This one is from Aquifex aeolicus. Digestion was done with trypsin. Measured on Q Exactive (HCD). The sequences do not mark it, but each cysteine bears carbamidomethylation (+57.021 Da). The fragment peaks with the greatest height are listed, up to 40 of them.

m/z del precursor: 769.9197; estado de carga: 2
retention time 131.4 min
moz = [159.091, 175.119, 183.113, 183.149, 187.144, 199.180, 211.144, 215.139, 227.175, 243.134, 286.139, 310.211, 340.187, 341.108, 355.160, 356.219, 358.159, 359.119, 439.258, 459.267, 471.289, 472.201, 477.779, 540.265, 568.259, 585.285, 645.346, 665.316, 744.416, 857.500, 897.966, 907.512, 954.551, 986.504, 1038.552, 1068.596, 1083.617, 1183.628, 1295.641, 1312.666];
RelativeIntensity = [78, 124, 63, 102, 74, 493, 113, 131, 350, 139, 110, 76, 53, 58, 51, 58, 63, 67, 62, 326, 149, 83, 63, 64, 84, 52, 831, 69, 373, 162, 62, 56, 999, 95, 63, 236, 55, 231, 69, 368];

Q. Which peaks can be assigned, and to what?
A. 175.119 = y1; 459.267 = y4; 645.346 = y5; 744.416 = y6; 857.500 = y7; 954.551 = y8; 477.779 = y8^2; 1068.596 = y9; 1183.628 = y10; 1312.666 = y11; 227.175 = b2; 356.219 = b3; 585.285 = b5; 1295.641 = y11-NH3; 568.259 = b5-NH3; 665.316 = b6-NH3; 199.180 = a2; 183.149 = PL-CO internal; 211.144 = PL internal; 215.139 = LE-CO internal; 243.134 = LE internal; 310.211 = PLV internal; 341.108 = EDN-H2O internal; 358.159 = LED internal; 359.119 = EDN internal; 472.201 = LEDN internal; 159.091 = immonium W

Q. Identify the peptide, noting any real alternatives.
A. ILEDNPLVWGNIR [99%]

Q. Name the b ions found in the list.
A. b2, b3 and b5.